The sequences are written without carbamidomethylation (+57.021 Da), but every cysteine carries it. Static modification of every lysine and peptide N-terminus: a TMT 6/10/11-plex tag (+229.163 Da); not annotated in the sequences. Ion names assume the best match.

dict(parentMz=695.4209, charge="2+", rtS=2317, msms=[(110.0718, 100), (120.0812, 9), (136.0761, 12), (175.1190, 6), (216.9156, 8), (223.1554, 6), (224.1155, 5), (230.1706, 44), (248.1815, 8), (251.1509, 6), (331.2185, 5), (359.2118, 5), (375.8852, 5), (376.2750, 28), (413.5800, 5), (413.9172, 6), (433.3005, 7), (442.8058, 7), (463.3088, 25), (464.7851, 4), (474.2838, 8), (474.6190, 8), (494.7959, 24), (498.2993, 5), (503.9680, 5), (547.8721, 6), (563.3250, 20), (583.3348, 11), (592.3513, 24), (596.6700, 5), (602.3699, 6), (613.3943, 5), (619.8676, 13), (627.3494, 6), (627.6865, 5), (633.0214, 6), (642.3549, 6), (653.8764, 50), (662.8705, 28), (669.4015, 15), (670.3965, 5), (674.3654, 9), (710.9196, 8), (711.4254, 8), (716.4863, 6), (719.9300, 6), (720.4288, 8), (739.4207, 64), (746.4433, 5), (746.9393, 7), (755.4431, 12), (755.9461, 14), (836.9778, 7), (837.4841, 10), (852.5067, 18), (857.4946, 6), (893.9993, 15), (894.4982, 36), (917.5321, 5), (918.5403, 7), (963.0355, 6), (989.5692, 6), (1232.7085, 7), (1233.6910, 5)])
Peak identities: 376.2750 -> y(1) +K; 716.4863 -> y(4) +IIN; 359.2118 -> b(1) +E; 674.3654 -> b(4) +SVE; 331.2185 -> a(1); 230.1706 -> cleaved tag
Sequences that fit:
* ESVEIINK [50%]
* EISDLVQK [10%]

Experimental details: The sample is from Rattus norvegicus. Sample conditions: material: adenohypophysis; multiplexed conditions: negative control and GnRH (gonadorelin) treated. Cleaved with trypsin. Instrument = Q Exactive HF; fragmentation = HCD.